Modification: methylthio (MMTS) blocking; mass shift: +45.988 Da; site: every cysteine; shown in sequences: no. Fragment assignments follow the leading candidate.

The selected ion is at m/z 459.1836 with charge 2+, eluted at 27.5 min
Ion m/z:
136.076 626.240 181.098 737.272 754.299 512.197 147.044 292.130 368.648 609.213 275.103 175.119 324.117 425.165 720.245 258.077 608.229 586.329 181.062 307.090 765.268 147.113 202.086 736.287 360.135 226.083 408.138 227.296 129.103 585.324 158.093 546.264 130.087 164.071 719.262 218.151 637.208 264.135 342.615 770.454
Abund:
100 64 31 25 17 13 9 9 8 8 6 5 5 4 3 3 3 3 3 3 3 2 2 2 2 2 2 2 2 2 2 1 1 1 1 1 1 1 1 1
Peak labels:
ion	m/z
imm Y	136.076
y1-NH3	158.093
y1	175.119
a2	264.135
b2-NH3	275.103
b2	292.130
y2-NH3	307.090
y2	324.117
y6-H2O^2	368.648
y3-NH3	408.138
y3	425.165
y4	512.197
y5-H2O	608.229
y5-NH3	609.213
y5	626.240
y6-H2O	736.287
y6-NH3	737.272
y6	754.299
Shortlist: {"YQNSTCR": "99%"}
Mods: only the fixed ones
Elemental formula: C35H56N12O13S2
Error: -0.5 ppm
Matched intensity: 78%
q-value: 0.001
Neutral mass: 916.353 Da
Peptide ends: one end was not made by the enzyme
Order not fixed by the main ion series: none

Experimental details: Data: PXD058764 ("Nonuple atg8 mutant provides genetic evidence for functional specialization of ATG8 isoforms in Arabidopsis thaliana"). Organism(s): Arabidopsis thaliana. Conditions of this sample: strain: Col-0; material: seedlings, 7-day-old; extract: streptavidin pull-down of biotinylated proteins, on-bead trypsin digest. Enzyme used for proteolysis: trypsin. MS/MS on Orbitrap Exploris 480, fragmentation by HCD.